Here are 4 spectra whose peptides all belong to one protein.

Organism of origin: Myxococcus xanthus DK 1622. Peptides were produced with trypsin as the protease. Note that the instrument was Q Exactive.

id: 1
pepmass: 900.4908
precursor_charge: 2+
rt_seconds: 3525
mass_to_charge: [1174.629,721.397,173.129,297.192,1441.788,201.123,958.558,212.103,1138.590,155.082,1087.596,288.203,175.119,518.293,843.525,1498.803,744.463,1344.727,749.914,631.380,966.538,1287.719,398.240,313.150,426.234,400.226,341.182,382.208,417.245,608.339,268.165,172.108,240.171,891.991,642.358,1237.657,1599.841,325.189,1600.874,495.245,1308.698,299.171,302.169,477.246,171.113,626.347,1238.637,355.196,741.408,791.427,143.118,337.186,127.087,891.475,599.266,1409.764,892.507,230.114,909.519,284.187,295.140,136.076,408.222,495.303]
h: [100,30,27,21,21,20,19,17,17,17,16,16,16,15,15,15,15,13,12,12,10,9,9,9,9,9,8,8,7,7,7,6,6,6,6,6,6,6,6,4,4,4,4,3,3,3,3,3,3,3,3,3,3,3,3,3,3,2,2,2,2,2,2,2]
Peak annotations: {"1174.629": "y_10", "721.397": "y_13(2+)", "173.129": "a_2", "1441.788": "y_13", "201.123": "b_2", "958.558": "y_8", "212.103": "int. GPG", "155.082": "int. GP", "1087.596": "y_9", "288.203": "y_2", "175.119": "y_1", "518.293": "y_4", "843.525": "y_7", "1498.803": "y_14", "744.463": "y_6", "1344.727": "y_12", "749.914": "y_14(2+)", "631.380": "y_5", "1287.719": "y_11", "313.150": "int. TGPG", "400.226": "y_3-NH3", "341.182": "b_4-H2O", "417.245": "y_3", "608.339": "b_7-H2O", "268.165": "int. PGI", "891.991": "parent-NH3(2+)", "1599.841": "y_15", "325.189": "int. GPGI", "302.169": "b_3", "171.113": "int. GI", "626.347": "b_7", "355.196": "int. PGIS", "741.408": "y_14-NH3(2+)", "791.427": "y_15-H2O(2+)", "143.118": "int. GI-CO", "127.087": "int. GP-CO", "891.475": "parent-H2O(2+)", "599.266": "int. PGISED"}
What it could be:
  SLTGPGISEDVLLTELR - confident

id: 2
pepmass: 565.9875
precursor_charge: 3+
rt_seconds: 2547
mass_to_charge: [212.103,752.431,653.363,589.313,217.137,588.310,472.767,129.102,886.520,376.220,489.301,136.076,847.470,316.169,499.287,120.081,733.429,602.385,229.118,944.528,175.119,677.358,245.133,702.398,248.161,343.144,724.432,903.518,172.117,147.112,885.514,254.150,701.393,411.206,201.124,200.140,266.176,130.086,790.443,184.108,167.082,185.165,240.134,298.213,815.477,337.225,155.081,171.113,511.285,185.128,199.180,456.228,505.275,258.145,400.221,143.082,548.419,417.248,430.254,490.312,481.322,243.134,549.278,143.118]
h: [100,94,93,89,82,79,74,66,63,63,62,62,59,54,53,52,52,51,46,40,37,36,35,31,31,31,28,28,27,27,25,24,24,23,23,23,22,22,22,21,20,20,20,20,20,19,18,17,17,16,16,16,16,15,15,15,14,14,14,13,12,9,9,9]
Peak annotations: {"752.431": "b_8", "653.363": "b_7", "472.767": "y_9(2+)", "129.102": "y_1-H2O", "376.220": "y_4", "489.301": "y_5", "847.470": "y_8", "499.287": "b_5", "733.429": "y_7", "602.385": "y_6", "944.528": "y_9", "248.161": "y_2", "343.144": "int. PNM", "724.432": "a_8", "147.112": "y_1", "254.150": "int. VPG", "130.086": "y_1-NH3", "456.228": "int. PNML", "400.221": "b_4", "143.082": "b_2"}
What it could be:
  AAEKVPGVPNMLLGATK - confident

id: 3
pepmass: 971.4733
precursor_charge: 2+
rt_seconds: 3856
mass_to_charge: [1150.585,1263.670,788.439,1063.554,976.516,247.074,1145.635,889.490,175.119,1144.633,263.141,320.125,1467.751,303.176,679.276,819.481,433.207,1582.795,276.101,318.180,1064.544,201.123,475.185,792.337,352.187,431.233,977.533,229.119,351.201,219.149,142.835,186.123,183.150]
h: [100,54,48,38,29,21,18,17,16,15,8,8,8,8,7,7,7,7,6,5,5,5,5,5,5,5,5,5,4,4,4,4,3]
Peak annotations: {"1150.585": "y_11", "1263.670": "y_12", "788.439": "y_7", "1063.554": "y_10", "976.516": "y_9", "247.074": "b_2", "889.490": "y_8", "175.119": "y_1", "320.125": "int. DGF", "1467.751": "y_14", "303.176": "y_3", "679.276": "b_6", "433.207": "int. LDGF", "1582.795": "y_15", "318.180": "int. GFL", "201.123": "int. LS", "475.185": "b_4", "431.233": "y_4", "229.119": "int. DL"}
What it could be:
  MDLDGFLSSSTPLFQGAR - confident

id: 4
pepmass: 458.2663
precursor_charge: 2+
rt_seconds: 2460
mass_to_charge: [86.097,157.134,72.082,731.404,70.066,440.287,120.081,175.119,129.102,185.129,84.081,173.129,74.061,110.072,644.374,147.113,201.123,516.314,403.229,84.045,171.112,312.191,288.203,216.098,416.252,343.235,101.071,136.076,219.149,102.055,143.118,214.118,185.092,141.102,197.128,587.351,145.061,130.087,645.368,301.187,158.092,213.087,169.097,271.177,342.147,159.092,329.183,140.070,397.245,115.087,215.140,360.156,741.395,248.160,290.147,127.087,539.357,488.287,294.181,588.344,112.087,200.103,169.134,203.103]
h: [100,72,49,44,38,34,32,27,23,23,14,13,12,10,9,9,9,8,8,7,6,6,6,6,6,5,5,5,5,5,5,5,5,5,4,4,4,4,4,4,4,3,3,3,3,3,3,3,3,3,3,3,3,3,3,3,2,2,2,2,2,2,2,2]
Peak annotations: {"86.097": "immonium L/I", "157.134": "a_2", "731.404": "y_7", "175.119": "y_1", "185.129": "b_2", "173.129": "int. LS-CO", "644.374": "y_6", "201.123": "int. LS", "516.314": "y_4", "403.229": "y_3", "216.098": "int. SGA", "587.351": "y_5", "145.061": "int. SG", "301.187": "a_4", "158.092": "y_1-NH3", "329.183": "b_4", "290.147": "y_2", "294.181": "y_5(2+)", "112.087": "immonium R-NH3"}
What it could be:
  ALSGALLDR - confident

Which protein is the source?
Lipoprotein (MXAN_2563, Q1D991).

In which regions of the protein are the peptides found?
SLTGPGISEDVLLTELR (279-295), MDLDGFLSSSTPLFQGAR (337-354), AAEKVPGVPNMLLGATK (551-567), ALSGALLDR (568-576).

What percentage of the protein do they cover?
The coverage comes to 61 of 610 residues, or 10%.